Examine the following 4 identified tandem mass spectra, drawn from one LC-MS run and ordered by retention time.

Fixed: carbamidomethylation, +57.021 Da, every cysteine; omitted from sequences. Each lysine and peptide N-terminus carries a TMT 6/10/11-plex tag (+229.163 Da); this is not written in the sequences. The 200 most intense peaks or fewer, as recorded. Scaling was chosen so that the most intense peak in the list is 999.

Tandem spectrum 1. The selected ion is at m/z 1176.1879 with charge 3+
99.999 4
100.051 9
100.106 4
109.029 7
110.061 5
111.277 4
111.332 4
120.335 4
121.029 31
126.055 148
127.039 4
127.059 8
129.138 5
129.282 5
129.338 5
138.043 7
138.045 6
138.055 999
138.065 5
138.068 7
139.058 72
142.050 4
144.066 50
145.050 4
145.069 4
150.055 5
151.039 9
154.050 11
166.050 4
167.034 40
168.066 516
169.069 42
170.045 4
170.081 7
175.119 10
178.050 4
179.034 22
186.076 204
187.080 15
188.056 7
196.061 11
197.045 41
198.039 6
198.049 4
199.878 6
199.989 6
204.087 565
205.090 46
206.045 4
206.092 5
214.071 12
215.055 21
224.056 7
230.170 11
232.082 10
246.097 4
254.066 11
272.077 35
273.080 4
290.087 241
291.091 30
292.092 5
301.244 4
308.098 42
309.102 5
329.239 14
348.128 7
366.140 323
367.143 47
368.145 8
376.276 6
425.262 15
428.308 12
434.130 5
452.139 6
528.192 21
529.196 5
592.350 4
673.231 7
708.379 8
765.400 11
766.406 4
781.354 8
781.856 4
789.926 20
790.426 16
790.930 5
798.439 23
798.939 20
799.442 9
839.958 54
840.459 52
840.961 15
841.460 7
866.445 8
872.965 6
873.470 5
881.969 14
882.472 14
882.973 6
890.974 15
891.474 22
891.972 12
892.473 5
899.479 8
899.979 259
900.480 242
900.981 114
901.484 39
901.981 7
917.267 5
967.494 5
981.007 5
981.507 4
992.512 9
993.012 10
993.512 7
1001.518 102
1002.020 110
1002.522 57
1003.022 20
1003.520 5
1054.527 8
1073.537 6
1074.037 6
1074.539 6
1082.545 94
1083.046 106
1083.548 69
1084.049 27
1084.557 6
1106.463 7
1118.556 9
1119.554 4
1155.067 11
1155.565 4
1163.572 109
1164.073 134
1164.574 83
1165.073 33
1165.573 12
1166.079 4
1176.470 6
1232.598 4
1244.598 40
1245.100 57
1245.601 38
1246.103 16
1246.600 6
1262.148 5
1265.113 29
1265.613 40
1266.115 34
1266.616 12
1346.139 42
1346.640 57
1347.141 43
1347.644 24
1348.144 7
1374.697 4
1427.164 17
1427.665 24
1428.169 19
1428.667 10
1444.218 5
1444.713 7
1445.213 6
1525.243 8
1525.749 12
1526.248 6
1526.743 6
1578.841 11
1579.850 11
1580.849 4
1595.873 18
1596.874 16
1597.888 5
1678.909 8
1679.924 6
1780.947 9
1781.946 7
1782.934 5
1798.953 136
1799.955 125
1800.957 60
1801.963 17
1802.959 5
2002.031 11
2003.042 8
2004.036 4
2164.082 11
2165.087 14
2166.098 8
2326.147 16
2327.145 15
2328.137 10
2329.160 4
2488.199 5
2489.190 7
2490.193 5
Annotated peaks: 129.138: reporter, 138.055: HexNAc fragment, 139.058: HexNAc fragment isotope, 144.066: HexNAc fragment, 145.069: HexNAc fragment isotope, 168.066: HexNAc-2H2O, 169.069: HexNAc-2H2O isotope, 186.076: HexNAc-H2O, 187.080: HexNAc-H2O isotope, 204.087: HexNAc, 205.090: HexNAc isotope, 206.092: HexNAc 2nd isotope, 230.170: cleaved tag, 290.087: NeuGc-H2O, 291.091: NeuGc-H2O isotope, 292.092: NeuGc-H2O 2nd isotope, 308.098: NeuGc, 309.102: NeuGc isotope, 329.239: b1, 366.140: HexHexNAc, 367.143: HexHexNAc isotope, 368.145: HexHexNAc 2nd isotope, 425.262: y3, 428.308: b2, 528.192: Hex2HexNAc, 529.196: Hex2HexNAc isotope, 765.400: y7, 766.406: y7 isotope, 798.439: Y0++, 798.939: Y0++ isotope, 799.442: Y0++ 2nd isotope, 899.979: Y1++, 900.480: Y1++ isotope, 900.981: Y1++ 2nd isotope, 901.484: Y1++ 3rd isotope, 1001.518: Y2++, 1002.020: Y2++ isotope, 1002.522: Y2++ 2nd isotope, 1003.022: Y2++ 3rd isotope, 1082.545: Y3++, 1083.046: Y3++ isotope, 1083.548: Y3++ 2nd isotope, 1084.049: Y3++ 3rd isotope, 1163.572: Y4++, 1164.073: Y4++ isotope, 1164.574: Y4++ 2nd isotope, 1165.073: Y4++ 3rd isotope, 1244.598: Y5++, 1245.100: Y5++ isotope, 1245.601: Y5++ 2nd isotope, 1246.103: Y5++ 3rd isotope, 1595.873: Y0, 1596.874: Y0 isotope, 1597.888: Y0 2nd isotope, 1798.953: Y1, 1799.955: Y1 isotope, 1800.957: Y1 2nd isotope, 1801.963: Y1 3rd isotope, 2002.031: Y2, 2003.042: Y2 isotope, 2004.036: Y2 2nd isotope, 2164.082: Y3, 2165.087: Y3 isotope, 2166.098: Y3 2nd isotope, 2326.147: Y4, 2327.145: Y4 isotope, 2328.137: Y4 2nd isotope, 2329.160: Y4 3rd isotope
Best hit: VVN[+1929.6719]STTGPGEHLR with an M+1 precursor 0.90

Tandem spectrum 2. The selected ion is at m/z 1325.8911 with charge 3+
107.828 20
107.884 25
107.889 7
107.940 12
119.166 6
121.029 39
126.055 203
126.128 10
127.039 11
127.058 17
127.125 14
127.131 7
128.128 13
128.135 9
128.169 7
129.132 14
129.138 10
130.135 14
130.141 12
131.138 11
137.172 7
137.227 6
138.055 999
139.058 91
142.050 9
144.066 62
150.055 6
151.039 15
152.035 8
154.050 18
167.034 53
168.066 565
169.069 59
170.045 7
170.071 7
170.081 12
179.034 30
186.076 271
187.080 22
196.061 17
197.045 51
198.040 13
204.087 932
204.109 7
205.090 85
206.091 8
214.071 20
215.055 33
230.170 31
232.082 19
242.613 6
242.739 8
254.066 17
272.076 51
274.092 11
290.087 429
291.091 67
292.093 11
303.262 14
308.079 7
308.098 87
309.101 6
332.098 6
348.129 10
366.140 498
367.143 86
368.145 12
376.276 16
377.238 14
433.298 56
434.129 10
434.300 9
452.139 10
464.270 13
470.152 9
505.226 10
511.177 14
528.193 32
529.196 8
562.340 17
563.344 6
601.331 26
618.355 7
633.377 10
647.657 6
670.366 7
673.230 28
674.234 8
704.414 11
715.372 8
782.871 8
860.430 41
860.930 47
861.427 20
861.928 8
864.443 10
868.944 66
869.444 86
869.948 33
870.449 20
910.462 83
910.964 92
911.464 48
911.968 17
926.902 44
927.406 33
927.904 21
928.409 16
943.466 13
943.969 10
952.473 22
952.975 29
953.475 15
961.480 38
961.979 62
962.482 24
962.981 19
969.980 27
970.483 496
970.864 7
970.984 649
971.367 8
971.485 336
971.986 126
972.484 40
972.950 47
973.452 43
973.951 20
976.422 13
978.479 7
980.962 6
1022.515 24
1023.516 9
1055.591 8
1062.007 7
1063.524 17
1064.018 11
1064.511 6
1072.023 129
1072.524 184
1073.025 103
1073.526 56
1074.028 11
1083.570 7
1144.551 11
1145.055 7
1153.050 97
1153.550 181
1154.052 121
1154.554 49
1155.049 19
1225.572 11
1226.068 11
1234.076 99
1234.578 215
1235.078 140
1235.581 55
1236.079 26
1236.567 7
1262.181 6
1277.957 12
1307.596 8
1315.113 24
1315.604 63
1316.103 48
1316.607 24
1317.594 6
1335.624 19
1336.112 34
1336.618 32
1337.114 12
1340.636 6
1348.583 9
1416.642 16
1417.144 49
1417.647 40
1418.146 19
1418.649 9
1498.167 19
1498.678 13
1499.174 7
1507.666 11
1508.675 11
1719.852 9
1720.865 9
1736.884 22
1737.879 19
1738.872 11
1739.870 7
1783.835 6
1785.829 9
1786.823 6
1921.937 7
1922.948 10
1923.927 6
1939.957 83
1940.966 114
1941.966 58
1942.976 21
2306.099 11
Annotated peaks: 126.128: reporter, 127.125: reporter, 127.131: reporter, 128.128: reporter, 128.135: reporter, 129.132: reporter, 129.138: reporter, 130.135: reporter, 130.141: reporter, 131.138: reporter, 138.055: HexNAc fragment, 139.058: HexNAc fragment isotope, 144.066: HexNAc fragment, 168.066: HexNAc-2H2O, 169.069: HexNAc-2H2O isotope, 170.071: HexNAc-2H2O 2nd isotope, 186.076: HexNAc-H2O, 187.080: HexNAc-H2O isotope, 204.087: HexNAc, 205.090: HexNAc isotope, 206.091: HexNAc 2nd isotope, 230.170: cleaved tag, 290.087: NeuGc-H2O, 291.091: NeuGc-H2O isotope, 292.093: NeuGc-H2O 2nd isotope, 308.098: NeuGc, 309.101: NeuGc isotope, 366.140: HexHexNAc, 367.143: HexHexNAc isotope, 368.145: HexHexNAc 2nd isotope, 376.276: y1, 377.238: b1, 433.298: y2, 434.300: y2 isotope, 464.270: b2, 528.193: Hex2HexNAc, 529.196: Hex2HexNAc isotope, 562.340: y3, 563.344: y3 isotope, 601.331: b3, 633.377: y4, 704.414: y5, 868.944: Y0++, 869.444: Y0++ isotope, 869.948: Y0++ 2nd isotope, 870.449: Y0++ 3rd isotope, 970.483: Y1++, 970.984: Y1++ isotope, 971.485: Y1++ 2nd isotope, 971.986: Y1++ 3rd isotope, 1022.515: y8, 1023.516: y8 isotope, 1072.023: Y2++, 1072.524: Y2++ isotope, 1073.025: Y2++ 2nd isotope, 1073.526: Y2++ 3rd isotope, 1153.050: Y3++, 1153.550: Y3++ isotope, 1154.052: Y3++ 2nd isotope, 1154.554: Y3++ 3rd isotope, 1234.076: Y4++, 1234.578: Y4++ isotope, 1235.078: Y4++ 2nd isotope, 1235.581: Y4++ 3rd isotope, 1315.113: Y5++, 1315.604: Y5++ isotope, 1316.103: Y5++ 2nd isotope, 1316.607: Y5++ 3rd isotope, 1736.884: Y0, 1737.879: Y0 isotope, 1738.872: Y0 2nd isotope, 1739.870: Y0 3rd isotope, 1939.957: Y1, 1940.966: Y1 isotope, 1941.966: Y1 2nd isotope, 1942.976: Y1 3rd isotope
Best hit: FSHN[+2236.7623]GTCAAEGK with an M+2 precursor 0.90

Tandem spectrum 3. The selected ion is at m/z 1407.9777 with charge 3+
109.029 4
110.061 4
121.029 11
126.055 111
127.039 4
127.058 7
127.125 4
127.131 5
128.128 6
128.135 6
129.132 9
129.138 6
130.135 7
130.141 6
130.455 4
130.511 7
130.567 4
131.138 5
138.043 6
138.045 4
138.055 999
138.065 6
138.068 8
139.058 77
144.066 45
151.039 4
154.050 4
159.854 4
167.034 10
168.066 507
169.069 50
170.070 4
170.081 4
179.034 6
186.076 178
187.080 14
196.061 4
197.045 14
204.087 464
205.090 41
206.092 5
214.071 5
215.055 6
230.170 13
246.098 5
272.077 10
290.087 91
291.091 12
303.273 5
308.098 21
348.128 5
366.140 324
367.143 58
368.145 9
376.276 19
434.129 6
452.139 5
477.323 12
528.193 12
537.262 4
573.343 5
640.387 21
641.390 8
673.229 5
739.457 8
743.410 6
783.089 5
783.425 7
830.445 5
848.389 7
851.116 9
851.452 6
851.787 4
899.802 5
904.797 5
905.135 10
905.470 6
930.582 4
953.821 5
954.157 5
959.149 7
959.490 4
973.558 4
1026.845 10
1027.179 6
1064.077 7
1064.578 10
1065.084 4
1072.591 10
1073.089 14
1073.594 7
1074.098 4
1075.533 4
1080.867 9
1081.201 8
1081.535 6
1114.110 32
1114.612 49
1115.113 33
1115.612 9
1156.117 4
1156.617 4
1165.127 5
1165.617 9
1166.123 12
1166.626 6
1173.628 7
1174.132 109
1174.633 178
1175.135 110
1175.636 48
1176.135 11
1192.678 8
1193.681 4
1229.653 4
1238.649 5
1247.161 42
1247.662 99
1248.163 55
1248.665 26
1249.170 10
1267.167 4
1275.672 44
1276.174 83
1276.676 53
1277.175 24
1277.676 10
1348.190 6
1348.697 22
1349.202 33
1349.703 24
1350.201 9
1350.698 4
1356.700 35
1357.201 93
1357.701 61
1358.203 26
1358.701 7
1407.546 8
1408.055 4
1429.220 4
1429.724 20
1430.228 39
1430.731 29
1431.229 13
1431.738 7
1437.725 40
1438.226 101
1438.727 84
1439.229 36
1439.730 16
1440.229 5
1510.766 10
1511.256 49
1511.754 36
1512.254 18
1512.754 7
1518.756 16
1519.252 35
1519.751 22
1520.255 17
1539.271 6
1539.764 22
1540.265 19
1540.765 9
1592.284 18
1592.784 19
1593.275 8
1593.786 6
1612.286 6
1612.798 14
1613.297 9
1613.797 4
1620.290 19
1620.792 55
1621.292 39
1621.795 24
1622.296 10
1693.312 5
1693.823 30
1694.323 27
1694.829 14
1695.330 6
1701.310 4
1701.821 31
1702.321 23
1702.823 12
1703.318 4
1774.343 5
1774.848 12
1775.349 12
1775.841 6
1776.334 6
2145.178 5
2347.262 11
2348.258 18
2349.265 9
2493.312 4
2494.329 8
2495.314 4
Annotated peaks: 127.125: reporter, 127.131: reporter, 128.128: reporter, 128.135: reporter, 129.132: reporter, 129.138: reporter, 130.135: reporter, 130.141: reporter, 131.138: reporter, 138.055: HexNAc fragment, 139.058: HexNAc fragment isotope, 144.066: HexNAc fragment, 168.066: HexNAc-2H2O, 169.069: HexNAc-2H2O isotope, 170.070: HexNAc-2H2O 2nd isotope, 186.076: HexNAc-H2O, 187.080: HexNAc-H2O isotope, 204.087: HexNAc, 205.090: HexNAc isotope, 206.092: HexNAc 2nd isotope, 230.170: cleaved tag, 290.087: NeuGc-H2O, 291.091: NeuGc-H2O isotope, 308.098: NeuGc, 366.140: HexHexNAc, 367.143: HexHexNAc isotope, 368.145: HexHexNAc 2nd isotope, 376.276: y1, 477.323: y2, 528.193: Hex2HexNAc, 640.387: y3, 641.390: y3 isotope, 1072.591: Y0++, 1073.089: Y0++ isotope, 1073.594: Y0++ 2nd isotope, 1074.098: Y0++ 3rd isotope, 1174.132: Y1++, 1174.633: Y1++ isotope, 1175.135: Y1++ 2nd isotope, 1175.636: Y1++ 3rd isotope, 1247.161: Y1+Fuc++, 1247.662: Y1+Fuc++ isotope, 1248.163: Y1+Fuc++ 2nd isotope, 1248.665: Y1+Fuc++ 3rd isotope, 1275.672: Y2++, 1276.174: Y2++ isotope, 1276.676: Y2++ 2nd isotope, 1277.175: Y2++ 3rd isotope, 1348.697: Y2+Fuc++, 1349.202: Y2+Fuc++ isotope, 1349.703: Y2+Fuc++ 2nd isotope, 1350.201: Y2+Fuc++ 3rd isotope, 1356.700: Y3++, 1357.201: Y3++ isotope, 1357.701: Y3++ 2nd isotope, 1358.203: Y3++ 3rd isotope, 1437.725: Y4++, 1438.226: Y4++ isotope, 1438.727: Y4++ 2nd isotope, 1439.229: Y4++ 3rd isotope, 1518.756: Y5++, 1519.252: Y5++ isotope, 1519.751: Y5++ 2nd isotope, 1520.255: Y5++ 3rd isotope, 2347.262: Y1, 2348.258: Y1 isotope, 2349.265: Y1 2nd isotope
Best hit: TIEQERN[+2075.7299]ASFVYTK with an M+2 precursor 0.90

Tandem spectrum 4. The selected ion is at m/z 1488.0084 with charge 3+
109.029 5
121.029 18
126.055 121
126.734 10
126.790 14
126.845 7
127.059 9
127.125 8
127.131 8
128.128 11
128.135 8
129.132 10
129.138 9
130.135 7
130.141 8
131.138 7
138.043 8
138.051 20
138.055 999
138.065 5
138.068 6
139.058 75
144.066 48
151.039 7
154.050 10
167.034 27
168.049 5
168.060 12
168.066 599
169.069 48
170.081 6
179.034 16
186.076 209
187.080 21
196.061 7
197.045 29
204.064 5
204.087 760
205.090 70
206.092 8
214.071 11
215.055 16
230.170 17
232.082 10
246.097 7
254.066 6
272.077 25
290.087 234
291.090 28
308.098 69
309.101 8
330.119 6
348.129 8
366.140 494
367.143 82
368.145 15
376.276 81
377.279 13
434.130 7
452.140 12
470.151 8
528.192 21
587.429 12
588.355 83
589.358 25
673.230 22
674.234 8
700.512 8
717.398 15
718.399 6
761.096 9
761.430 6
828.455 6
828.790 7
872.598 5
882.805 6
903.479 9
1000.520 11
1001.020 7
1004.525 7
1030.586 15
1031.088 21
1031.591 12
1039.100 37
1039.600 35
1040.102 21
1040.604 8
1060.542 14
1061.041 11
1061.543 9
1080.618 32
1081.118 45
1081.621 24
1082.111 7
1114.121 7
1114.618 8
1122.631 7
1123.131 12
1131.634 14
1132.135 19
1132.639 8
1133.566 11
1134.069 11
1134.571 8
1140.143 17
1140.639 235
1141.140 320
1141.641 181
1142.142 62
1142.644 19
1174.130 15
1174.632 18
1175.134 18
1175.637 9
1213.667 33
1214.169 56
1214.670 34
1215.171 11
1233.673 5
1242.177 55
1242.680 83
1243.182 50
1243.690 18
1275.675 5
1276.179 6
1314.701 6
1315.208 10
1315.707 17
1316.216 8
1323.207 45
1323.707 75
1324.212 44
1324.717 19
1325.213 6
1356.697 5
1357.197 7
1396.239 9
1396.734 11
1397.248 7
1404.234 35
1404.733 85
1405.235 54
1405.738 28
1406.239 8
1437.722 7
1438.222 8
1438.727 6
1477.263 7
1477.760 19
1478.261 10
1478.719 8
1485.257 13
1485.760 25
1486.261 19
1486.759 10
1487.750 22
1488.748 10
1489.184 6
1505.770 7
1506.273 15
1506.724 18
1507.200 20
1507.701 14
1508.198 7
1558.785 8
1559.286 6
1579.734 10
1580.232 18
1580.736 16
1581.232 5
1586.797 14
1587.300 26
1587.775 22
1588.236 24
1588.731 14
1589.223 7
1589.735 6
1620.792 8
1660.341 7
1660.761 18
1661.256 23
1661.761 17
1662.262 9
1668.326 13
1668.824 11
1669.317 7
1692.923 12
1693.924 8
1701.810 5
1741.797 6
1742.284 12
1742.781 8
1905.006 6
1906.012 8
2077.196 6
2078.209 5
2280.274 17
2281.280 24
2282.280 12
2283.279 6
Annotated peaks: 127.125: reporter, 127.131: reporter, 128.128: reporter, 128.135: reporter, 129.132: reporter, 129.138: reporter, 130.135: reporter, 130.141: reporter, 131.138: reporter, 138.055: HexNAc fragment, 139.058: HexNAc fragment isotope, 144.066: HexNAc fragment, 168.066: HexNAc-2H2O, 169.069: HexNAc-2H2O isotope, 186.076: HexNAc-H2O, 187.080: HexNAc-H2O isotope, 204.087: HexNAc, 205.090: HexNAc isotope, 206.092: HexNAc 2nd isotope, 230.170: cleaved tag, 290.087: NeuGc-H2O, 291.090: NeuGc-H2O isotope, 308.098: NeuGc, 309.101: NeuGc isotope, 366.140: HexHexNAc, 367.143: HexHexNAc isotope, 368.145: HexHexNAc 2nd isotope, 376.276: y1, 377.279: y1 isotope, 528.192: Hex2HexNAc, 587.429: b1, 588.355: y3, 589.358: y3 isotope, 717.398: y4, 718.399: y4 isotope, 1039.100: Y0++, 1039.600: Y0++ isotope, 1040.102: Y0++ 2nd isotope, 1040.604: Y0++ 3rd isotope, 1140.639: Y1++, 1141.140: Y1++ isotope, 1141.641: Y1++ 2nd isotope, 1142.142: Y1++ 3rd isotope, 1213.667: Y1+Fuc++, 1214.169: Y1+Fuc++ isotope, 1214.670: Y1+Fuc++ 2nd isotope, 1215.171: Y1+Fuc++ 3rd isotope, 1242.177: Y2++, 1242.680: Y2++ isotope, 1243.182: Y2++ 2nd isotope, 1243.690: Y2++ 3rd isotope, 1323.207: Y3++, 1323.707: Y3++ isotope, 1324.212: Y3++ 2nd isotope, 1324.717: Y3++ 3rd isotope, 1404.234: Y4++, 1404.733: Y4++ isotope, 1405.235: Y4++ 2nd isotope, 1405.738: Y4++ 3rd isotope, 1485.257: Y5++, 1485.760: Y5++ isotope, 1486.261: Y5++ 2nd isotope, 1486.759: Y5++ 3rd isotope, 2280.274: Y1, 2281.280: Y1 isotope, 2282.280: Y1 2nd isotope, 2283.279: Y1 3rd isotope
Best hit: KITAN[+2382.8202]STWEPDK with an M+2 precursor 0.90

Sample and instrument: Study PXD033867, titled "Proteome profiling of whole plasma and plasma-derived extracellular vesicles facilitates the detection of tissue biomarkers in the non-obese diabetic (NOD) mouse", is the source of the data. The sample analysed here came from Mus musculus. Enzyme used for proteolysis: trypsin. The instrument was Q Exactive HF, and the fragmentation method was HCD.